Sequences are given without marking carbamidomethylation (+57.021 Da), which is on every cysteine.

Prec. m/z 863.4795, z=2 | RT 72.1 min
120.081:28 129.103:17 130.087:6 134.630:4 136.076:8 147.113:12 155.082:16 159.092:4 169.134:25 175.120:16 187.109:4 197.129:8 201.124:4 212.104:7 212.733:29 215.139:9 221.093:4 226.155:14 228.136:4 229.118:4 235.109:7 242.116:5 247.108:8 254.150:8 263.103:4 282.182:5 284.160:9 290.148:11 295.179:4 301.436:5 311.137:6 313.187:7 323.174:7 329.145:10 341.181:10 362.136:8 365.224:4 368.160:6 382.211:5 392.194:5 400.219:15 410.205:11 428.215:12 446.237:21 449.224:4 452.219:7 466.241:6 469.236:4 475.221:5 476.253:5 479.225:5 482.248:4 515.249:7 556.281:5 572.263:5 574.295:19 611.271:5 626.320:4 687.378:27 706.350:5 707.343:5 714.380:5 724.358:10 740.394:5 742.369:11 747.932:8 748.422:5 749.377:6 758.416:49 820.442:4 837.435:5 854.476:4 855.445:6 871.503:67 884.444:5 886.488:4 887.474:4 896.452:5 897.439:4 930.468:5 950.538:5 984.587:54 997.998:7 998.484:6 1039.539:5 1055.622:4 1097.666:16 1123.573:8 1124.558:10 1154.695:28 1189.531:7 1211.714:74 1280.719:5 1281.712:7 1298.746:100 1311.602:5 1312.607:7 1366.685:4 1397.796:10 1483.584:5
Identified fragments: 175.12 [y_1 +R] | 290.15 [y_2 +D] | 446.24 [y_4 +GV] | 574.30 [y_5 +Q] | 687.38 [y_6 +L] | 758.42 [y_7 +A] | 871.50 [y_8 +L] | 984.59 [y_9 +I] | 1097.67 [y_10 +L] | 1154.70 [y_11 +G] | 1211.71 [y_12 +G] | 1298.75 [y_13 +S] | 1397.80 [y_14 +V] | 747.93 [y_15^2 +P] | 329.15 [b_4] | 428.22 [b_5 +V] | 515.25 [b_6 +S] | 572.26 [b_7 +G] | 742.37 [b_9 +GL] | 855.45 [b_10 +I] | 1280.72 [b_14] | 556.28 [y_5-H2O] | 740.39 [y_7-H2O] | 1281.71 [y_13-NH3] | 311.14 [b_4-H2O] | 410.21 [b_5-H2O] | 611.27 [b_8-H2O] | 724.36 [b_9-H2O] | 837.44 [b_10-H2O] | 950.54 [b_11-H2O] | 400.22 [a_5] | 714.38 [a_9] | 854.48 [parent-H2O^2] | 155.08 [internal GP] | 169.13 [internal PV-CO] | 187.11 [internal VS] | 197.13 [internal PV] | 228.14 [internal GGL] | 242.12 [internal SGP] | 254.15 [internal GPV] | 284.16 [internal PVS] | 313.19 [internal ALQ] | 341.18 [internal SGPV]
Top candidate: SSGPVSGGLILALQGVDR - very high
Modified residues: none; Molecular formula: C74H128N22O25; Calculated monoisotopic mass: 1724.9421 Da; Backbone bonds with an ion: 14 of 17; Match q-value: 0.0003; Organism: Danio rerio

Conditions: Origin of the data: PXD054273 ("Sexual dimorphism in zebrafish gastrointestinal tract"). Derived from Danio rerio. Enzyme used for proteolysis: trypsin. Instrument: Q Exactive HF, HCD.